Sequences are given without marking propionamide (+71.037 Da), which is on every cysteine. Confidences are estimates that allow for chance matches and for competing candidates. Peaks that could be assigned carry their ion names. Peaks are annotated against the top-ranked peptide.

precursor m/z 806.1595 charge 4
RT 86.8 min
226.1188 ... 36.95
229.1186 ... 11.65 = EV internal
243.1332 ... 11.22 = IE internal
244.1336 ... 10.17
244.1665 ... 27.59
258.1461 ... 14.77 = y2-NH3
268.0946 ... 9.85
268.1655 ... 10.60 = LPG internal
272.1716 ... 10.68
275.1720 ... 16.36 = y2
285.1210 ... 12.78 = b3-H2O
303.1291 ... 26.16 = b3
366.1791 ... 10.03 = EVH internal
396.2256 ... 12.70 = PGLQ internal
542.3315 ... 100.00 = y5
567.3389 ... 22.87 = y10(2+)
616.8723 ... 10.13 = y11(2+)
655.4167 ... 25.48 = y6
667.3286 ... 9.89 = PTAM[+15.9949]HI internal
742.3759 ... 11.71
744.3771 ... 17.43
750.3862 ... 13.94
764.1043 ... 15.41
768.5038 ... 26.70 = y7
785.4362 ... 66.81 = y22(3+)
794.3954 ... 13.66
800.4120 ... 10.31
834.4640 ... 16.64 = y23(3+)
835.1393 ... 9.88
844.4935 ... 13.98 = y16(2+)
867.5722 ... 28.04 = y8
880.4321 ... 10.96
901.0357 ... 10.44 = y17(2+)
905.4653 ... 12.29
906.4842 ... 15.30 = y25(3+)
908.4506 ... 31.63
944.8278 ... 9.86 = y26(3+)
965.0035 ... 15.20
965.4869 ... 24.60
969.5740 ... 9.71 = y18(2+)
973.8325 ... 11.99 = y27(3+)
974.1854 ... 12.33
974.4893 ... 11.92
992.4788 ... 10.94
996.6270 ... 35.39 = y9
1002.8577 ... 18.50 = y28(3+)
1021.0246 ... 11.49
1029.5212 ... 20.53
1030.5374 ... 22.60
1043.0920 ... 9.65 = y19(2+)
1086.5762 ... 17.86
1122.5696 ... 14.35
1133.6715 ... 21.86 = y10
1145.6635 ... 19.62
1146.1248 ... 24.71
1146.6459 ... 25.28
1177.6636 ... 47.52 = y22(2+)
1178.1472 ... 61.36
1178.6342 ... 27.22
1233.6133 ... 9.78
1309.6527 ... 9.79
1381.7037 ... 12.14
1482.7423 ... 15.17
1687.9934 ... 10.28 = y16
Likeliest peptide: SQSSN[+0.9840]DTFPTAM[+15.9949]HIAAAIEVHEVLLPGLQK, uncertain or SQSSNDTFPTAM[+15.9949]HIAAAIEVHEVLLPGLQK at M+1, outside chance
Deamidation and a 13C precursor both add about 1 Da.
Protein: Fumarate hydratase, mitochondrial (FH, Q148D3)
Protein's organism: Bos taurus

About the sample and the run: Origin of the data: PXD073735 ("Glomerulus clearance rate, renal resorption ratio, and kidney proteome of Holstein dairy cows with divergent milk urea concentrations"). Sample: Bos taurus. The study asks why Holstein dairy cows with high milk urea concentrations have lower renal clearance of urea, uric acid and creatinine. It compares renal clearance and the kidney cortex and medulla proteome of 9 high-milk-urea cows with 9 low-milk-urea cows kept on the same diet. Sample conditions: strain: German Holstein; material: kidney cortex and medulla; medium: total mixed ration, 15% crude protein. The peptides come from proteins digested with trypsin. What were the spectra measured on? Q Exactive HF.